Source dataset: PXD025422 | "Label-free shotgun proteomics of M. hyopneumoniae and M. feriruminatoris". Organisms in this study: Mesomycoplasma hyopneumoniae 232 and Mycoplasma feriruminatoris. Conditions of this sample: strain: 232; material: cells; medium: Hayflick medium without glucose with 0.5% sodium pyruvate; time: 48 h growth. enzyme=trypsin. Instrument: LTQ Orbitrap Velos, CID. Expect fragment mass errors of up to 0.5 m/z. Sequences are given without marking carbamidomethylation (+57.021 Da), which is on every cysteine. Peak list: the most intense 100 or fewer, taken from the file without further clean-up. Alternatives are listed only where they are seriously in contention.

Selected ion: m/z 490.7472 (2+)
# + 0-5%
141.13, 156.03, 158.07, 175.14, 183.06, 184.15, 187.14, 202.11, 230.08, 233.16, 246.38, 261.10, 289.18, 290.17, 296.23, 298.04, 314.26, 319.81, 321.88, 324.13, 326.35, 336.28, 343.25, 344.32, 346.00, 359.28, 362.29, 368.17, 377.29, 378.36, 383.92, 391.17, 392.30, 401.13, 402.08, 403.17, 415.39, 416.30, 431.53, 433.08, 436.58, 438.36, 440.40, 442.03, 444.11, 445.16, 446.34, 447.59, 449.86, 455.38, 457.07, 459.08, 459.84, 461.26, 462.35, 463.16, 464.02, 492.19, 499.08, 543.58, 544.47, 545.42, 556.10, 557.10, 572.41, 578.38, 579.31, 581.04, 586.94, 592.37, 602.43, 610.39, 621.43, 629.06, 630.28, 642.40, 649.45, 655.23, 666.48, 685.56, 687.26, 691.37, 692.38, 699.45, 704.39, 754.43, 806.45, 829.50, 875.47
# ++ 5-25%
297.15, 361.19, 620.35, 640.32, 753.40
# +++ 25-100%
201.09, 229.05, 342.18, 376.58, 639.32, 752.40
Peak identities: 175.14 y1, 290.17 y2, 361.19 y3, 639.32 y5, 752.40 y6, 376.58 y6++, 229.05 b2, 342.18 b3, 620.35 b5, 691.37 b6, 324.13 b3-H2O, 201.09 a2, 461.26 a4, 362.29 y3 M+1, 621.43 b5 M+1, 640.32 y5 M+1, 692.38 b6 M+1, 753.40 y6 M+1
Top candidate: DIIFMADR
Match probability: 0.99
Modifications: none | Calculated mass: 979.4797 Da | Bonds covered: 5 of 7 | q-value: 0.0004 | Protein match: nicotinate phosphoribosyltransferase (mhp408, Q600P7) | Measured neutral mass: 979.480 Da